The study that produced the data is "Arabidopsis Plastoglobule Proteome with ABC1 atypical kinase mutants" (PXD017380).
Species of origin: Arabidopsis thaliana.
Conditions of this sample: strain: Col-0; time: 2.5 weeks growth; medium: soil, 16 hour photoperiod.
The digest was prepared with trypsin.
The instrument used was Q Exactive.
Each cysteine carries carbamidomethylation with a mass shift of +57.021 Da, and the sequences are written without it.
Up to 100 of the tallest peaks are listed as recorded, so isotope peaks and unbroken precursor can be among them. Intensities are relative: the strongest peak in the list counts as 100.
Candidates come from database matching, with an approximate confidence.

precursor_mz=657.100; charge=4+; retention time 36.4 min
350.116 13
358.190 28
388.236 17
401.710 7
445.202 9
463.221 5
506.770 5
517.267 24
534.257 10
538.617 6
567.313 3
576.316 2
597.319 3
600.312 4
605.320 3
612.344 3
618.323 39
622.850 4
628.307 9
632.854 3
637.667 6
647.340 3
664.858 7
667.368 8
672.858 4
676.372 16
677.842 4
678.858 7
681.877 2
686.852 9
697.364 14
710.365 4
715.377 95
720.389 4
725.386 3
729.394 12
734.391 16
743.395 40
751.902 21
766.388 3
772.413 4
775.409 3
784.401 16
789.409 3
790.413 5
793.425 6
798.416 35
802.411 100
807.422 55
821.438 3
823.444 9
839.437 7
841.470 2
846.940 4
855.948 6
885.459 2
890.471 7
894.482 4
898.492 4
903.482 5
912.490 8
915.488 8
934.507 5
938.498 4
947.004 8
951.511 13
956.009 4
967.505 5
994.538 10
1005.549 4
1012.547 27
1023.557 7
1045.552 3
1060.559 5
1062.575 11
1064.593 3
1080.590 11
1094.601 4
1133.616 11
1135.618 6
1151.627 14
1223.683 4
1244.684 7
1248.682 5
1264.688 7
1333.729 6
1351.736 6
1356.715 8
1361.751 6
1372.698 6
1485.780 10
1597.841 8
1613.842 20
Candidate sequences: unknown
Neutral mass: 2624.371 Da